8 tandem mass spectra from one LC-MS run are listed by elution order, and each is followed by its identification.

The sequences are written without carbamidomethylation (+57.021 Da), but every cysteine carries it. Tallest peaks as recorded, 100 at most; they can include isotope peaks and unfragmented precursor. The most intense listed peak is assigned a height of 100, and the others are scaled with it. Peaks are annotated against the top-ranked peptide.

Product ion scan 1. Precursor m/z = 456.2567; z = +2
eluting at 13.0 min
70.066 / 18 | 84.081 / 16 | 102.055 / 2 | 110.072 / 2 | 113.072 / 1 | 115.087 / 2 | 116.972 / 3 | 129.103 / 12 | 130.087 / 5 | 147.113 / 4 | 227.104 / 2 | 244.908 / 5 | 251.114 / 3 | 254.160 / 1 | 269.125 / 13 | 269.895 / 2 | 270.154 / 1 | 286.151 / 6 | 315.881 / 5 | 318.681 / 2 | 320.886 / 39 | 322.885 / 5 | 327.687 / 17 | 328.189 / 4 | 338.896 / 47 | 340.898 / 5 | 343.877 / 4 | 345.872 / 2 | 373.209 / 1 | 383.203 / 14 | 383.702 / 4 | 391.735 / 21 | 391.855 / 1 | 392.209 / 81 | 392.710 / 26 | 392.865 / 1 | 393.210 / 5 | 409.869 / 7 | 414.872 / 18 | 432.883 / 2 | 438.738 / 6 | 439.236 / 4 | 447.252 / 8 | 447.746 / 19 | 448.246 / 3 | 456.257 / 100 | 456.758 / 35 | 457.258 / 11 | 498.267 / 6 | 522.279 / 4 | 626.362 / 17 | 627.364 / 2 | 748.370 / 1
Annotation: {"70.066": "imm(P)", "84.081": "imm(K-NH3)", "102.055": "a1", "129.103": "y1-H2O", "130.087": "y1-NH3", "147.113": "y1", "269.125": "b2-NH3", "270.154": "b4 2+", "286.151": "b2", "318.681": "b5 2+", "373.209": "y3", "383.203": "b3", "391.735": "y6 2+", "447.252": "precursor-H2O 2+", "447.746": "precursor-NH3 2+", "448.246": "precursor-NH3 2+ 13C", "456.257": "precursor 2+", "456.758": "precursor 2+ 13C", "457.258": "precursor 2+ 13C2", "522.279": "b4-NH3", "626.362": "y5", "627.364": "y5 13C", "748.370": "b6-NH3"}
Candidate sequences:
* ERPRPEK 99%
Modified residues: none | Cleavages seen: 6 of 6

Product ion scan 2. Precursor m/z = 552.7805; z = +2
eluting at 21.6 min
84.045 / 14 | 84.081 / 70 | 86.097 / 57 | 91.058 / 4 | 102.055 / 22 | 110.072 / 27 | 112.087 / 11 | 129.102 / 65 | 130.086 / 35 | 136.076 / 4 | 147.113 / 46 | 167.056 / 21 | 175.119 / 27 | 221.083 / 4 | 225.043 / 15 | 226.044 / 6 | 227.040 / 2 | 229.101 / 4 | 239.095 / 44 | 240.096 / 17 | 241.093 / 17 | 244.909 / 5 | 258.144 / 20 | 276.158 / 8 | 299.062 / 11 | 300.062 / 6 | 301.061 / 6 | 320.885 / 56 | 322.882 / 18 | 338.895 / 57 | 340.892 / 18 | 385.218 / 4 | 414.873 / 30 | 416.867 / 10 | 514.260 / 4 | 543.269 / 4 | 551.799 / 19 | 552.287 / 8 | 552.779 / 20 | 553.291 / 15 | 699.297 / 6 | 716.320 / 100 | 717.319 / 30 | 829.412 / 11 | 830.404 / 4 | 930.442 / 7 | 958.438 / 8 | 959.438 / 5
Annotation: {"84.045": "imm(E-H2O)", "84.081": "imm(K-NH3)", "86.097": "imm(L/I)", "102.055": "imm(E)", "112.087": "imm(R-NH3)", "129.102": "y1-H2O", "130.086": "y1-NH3", "147.113": "y1", "258.144": "y2-H2O", "276.158": "y2", "385.218": "b3", "514.260": "b4", "552.779": "precursor 2+", "699.297": "b6-NH3", "716.320": "b6", "717.319": "b6 13C", "829.412": "b7", "930.442": "y8-H2O", "958.438": "b8", "959.438": "b8 13C"}
Candidate sequences:
* RVEESDIEK 99%
Modified residues: none | Cleavages seen: 5 of 8

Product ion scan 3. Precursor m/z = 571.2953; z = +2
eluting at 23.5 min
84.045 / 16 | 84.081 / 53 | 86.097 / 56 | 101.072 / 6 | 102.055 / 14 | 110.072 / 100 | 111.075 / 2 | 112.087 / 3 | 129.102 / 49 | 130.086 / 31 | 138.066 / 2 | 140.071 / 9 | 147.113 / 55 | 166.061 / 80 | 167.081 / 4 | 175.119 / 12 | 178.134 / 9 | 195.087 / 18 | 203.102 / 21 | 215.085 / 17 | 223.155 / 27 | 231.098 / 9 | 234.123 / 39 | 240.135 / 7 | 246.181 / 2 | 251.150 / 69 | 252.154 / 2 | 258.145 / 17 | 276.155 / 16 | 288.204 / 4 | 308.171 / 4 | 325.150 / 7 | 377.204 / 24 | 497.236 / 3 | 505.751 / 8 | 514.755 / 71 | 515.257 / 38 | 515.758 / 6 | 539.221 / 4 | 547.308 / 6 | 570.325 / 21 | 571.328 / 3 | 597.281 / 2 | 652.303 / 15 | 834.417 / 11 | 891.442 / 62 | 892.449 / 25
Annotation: {"84.045": "imm(E-H2O)", "84.081": "imm(K-NH3)", "86.097": "imm(L/I)", "102.055": "imm(E)", "110.072": "imm(H)", "111.075": "imm(H) 13C", "129.102": "y1-H2O", "130.086": "y1-NH3", "147.113": "y1", "195.087": "HG internal", "203.102": "TE-CO internal", "223.155": "a2", "231.098": "TE internal", "251.150": "b2", "252.154": "b2 13C", "258.145": "y2-H2O", "276.155": "y2", "308.171": "b3", "377.204": "y3", "505.751": "y10-H2O 2+", "514.755": "y10 2+", "515.257": "y10 2+ 13C", "515.758": "y10 2+ 13C2", "547.308": "y5", "652.303": "b7", "834.417": "y8", "891.442": "y9", "892.449": "y9 13C"}
Candidate sequences:
* IHGGTEGLTEK 99%
Modified residues: none | Cleavages seen: 8 of 10

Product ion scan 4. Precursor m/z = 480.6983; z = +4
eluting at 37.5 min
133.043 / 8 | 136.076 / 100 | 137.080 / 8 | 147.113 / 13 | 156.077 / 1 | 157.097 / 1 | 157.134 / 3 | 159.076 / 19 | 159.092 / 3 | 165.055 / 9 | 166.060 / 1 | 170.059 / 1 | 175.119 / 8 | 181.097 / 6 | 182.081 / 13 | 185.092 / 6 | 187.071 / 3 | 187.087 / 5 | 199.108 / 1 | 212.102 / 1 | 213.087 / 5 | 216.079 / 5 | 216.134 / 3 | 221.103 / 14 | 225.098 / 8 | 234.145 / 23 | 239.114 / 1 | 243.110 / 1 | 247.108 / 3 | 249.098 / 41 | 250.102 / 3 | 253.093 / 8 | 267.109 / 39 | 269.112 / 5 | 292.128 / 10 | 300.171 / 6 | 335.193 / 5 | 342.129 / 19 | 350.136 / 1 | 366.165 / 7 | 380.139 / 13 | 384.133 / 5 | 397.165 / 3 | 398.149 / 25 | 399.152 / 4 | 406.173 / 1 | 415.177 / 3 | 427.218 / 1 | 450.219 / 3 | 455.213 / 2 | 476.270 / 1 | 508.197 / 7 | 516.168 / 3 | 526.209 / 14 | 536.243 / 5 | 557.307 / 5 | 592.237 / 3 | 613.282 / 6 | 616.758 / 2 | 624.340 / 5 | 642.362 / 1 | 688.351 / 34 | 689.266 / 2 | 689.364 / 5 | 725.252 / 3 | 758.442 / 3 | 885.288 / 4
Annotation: {"133.043": "imm(C(cam))", "136.076": "imm(Y)", "137.080": "imm(Y) 13C", "147.113": "y1", "185.092": "PD-CO internal", "213.087": "PD internal", "216.134": "y2-H2O", "225.098": "DH-CO internal", "234.145": "y2", "239.114": "a2", "249.098": "b2-H2O", "250.102": "b2-H2O 13C", "253.093": "DH internal", "267.109": "b2", "292.128": "QY internal", "342.129": "PDE internal", "380.139": "b3-H2O", "384.133": "MDH internal", "397.165": "HMQ internal", "398.149": "b3", "399.152": "b3 13C", "455.213": "PDEI internal", "476.270": "y4", "508.197": "b4-H2O", "526.209": "b4", "536.243": "y9 2+", "688.351": "y6", "689.266": "b5"}
Candidate sequences:
* EHMQYCMDHPDEISK 99%
Modified residues: only the fixed ones | Cleavages seen: 9 of 14

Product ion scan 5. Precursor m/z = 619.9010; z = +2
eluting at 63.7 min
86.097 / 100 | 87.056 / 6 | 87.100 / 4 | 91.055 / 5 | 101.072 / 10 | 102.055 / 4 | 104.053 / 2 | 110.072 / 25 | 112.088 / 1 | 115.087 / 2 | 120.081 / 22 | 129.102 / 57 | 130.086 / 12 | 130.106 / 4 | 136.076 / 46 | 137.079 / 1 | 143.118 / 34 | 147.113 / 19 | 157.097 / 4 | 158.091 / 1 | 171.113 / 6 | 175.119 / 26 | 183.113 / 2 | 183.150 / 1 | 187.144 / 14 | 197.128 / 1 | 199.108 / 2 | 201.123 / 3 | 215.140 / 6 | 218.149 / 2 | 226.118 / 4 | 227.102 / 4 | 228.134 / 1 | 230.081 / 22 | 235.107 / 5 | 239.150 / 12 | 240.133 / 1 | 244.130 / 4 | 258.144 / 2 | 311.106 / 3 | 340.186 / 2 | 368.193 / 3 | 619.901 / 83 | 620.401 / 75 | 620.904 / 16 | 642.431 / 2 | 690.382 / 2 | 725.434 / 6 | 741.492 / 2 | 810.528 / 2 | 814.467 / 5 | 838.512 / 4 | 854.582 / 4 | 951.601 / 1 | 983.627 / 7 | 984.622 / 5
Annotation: {"86.097": "imm(L/I)", "87.100": "imm(L/I) 13C", "101.072": "imm(Q)", "102.055": "imm(E)", "112.088": "imm(R-NH3)", "158.091": "y1-NH3", "175.119": "y1", "239.150": "b2-NH3", "368.193": "b3-NH3", "619.901": "precursor 2+", "620.401": "precursor 2+ 13C", "620.904": "precursor 2+ 13C2", "642.431": "y5", "725.434": "b6", "741.492": "y6", "838.512": "b7", "854.582": "y7", "951.601": "b8", "983.627": "y8", "984.622": "y8 13C"}
Candidate sequences:
* VRELVQILLR 99%
Modified residues: none | Cleavages seen: 8 of 9

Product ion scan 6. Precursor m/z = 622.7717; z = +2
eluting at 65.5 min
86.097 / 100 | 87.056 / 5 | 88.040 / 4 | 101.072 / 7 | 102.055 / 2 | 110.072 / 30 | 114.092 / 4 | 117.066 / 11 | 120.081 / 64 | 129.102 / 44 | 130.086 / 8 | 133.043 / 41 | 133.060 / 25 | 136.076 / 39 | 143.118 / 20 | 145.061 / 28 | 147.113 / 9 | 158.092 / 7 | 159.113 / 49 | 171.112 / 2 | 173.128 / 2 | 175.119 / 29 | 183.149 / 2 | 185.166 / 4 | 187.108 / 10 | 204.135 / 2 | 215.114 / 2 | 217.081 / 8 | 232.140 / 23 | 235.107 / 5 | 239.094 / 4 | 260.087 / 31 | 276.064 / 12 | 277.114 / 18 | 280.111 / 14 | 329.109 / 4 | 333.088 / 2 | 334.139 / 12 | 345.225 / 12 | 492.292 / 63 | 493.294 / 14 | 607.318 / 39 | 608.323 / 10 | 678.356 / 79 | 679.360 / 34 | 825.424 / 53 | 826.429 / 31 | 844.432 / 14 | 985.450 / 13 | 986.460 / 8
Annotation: {"86.097": "imm(L/I)", "88.040": "imm(D)", "117.066": "a2", "120.081": "imm(F)", "133.043": "imm(C(cam))", "143.118": "LG-CO internal", "145.061": "b2", "158.092": "y1-NH3", "171.112": "LG internal", "175.119": "y1", "215.114": "y2-NH3", "232.140": "y2", "260.087": "b3", "276.064": "DC internal", "333.088": "GDC internal", "334.139": "FAD internal", "345.225": "y3", "492.292": "y4", "493.294": "y4 13C", "607.318": "y5", "608.323": "y5 13C", "678.356": "y6", "679.360": "y6 13C", "825.424": "y7", "826.429": "y7 13C", "985.450": "y8", "986.460": "y8 13C"}
Candidate sequences:
* SGDCFADFLGR 99%
Modified residues: only the fixed ones | Cleavages seen: 9 of 10

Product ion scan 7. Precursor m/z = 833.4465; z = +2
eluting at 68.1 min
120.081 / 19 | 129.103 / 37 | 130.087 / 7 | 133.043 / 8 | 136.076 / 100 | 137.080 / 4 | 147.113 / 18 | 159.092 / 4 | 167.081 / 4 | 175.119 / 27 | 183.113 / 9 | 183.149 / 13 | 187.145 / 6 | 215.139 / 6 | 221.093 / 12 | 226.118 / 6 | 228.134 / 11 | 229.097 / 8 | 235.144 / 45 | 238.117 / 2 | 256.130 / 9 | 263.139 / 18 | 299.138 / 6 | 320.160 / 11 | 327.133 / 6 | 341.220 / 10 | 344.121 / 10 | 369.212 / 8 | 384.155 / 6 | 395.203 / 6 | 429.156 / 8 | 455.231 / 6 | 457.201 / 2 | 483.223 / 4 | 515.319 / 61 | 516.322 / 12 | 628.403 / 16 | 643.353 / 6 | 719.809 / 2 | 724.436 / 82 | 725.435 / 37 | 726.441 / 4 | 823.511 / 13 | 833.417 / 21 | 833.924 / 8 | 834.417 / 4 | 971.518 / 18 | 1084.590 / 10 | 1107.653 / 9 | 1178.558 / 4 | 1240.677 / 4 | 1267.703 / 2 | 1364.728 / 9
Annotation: {"129.103": "y1-H2O", "130.087": "y1-NH3", "136.076": "imm(Y)", "137.080": "imm(Y) 13C", "147.113": "y1", "221.093": "YG internal", "228.134": "LN internal", "235.144": "a2", "238.117": "PSA-H2O internal", "256.130": "PSA internal", "263.139": "b2", "299.138": "YY-CO internal", "320.160": "YGV internal", "327.133": "YY internal", "344.121": "NND internal", "369.212": "LPSA internal", "384.155": "YYG internal", "455.231": "a4", "457.201": "LNND internal", "483.223": "b4", "515.319": "y5", "516.322": "y5 13C", "628.403": "y6", "971.518": "y9", "1084.590": "y10"}
Candidate sequences:
* VYYGVLNNDLPSAIK 99%
Modified residues: none | Cleavages seen: 7 of 14

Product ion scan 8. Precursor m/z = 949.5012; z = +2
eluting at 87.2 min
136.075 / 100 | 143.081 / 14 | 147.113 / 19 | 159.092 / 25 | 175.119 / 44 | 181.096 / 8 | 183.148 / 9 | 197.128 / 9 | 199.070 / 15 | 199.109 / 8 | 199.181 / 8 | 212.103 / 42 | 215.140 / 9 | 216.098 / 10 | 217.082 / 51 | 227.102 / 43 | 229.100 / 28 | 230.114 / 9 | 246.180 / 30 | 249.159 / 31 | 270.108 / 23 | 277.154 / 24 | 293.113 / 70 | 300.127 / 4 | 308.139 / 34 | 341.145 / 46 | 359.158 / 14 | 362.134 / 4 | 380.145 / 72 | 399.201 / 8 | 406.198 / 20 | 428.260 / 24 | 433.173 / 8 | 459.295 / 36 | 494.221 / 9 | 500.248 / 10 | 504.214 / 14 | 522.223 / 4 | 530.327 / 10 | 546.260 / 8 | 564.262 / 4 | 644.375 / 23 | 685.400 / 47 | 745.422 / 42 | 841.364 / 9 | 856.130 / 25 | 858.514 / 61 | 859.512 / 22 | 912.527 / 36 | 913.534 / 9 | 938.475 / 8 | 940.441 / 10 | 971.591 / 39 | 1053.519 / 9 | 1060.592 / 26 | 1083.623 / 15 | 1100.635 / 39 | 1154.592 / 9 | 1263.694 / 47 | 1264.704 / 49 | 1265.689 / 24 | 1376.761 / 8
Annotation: {"136.075": "imm(Y)", "143.081": "b2", "147.113": "y1", "197.128": "LT-H2O internal", "199.070": "SE-H2O internal", "212.103": "b3-H2O", "215.140": "LT internal", "216.098": "TN internal", "217.082": "SE internal", "230.114": "b3", "246.180": "y2", "249.159": "YL-CO internal", "277.154": "YL internal", "293.113": "EY internal", "341.145": "b4-H2O", "359.158": "b4", "362.134": "SEY-H2O internal", "380.145": "SEY internal", "399.201": "NANV internal", "406.198": "EYL internal", "459.295": "y4", "504.214": "b5-H2O", "522.223": "b5", "530.327": "y5", "644.375": "y6", "745.422": "y7", "858.514": "y8", "859.512": "y8 13C", "971.591": "y9", "1100.635": "y10", "1263.694": "y11", "1264.704": "y11 13C"}
Candidate sequences:
* AASEYLYEILTNANVVK 99%
Modified residues: none | Cleavages seen: 14 of 16

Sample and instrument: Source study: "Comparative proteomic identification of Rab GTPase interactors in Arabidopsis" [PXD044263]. Biological source: Arabidopsis thaliana. Recorded for this sample: strain: Col-0; material: roots; treatment: naphthyl acetic acid; dose: 5 µM; time: 3 days after treatment (17 days growth); medium: 0.3x Murashige and Skoog, 1% sucrose, liquid; extract: anti-GFP co-immunoprecipitation of crosslinked microsomes. The proteins were cleaved with trypsin. Tandem mass spectra were obtained on Q Exactive.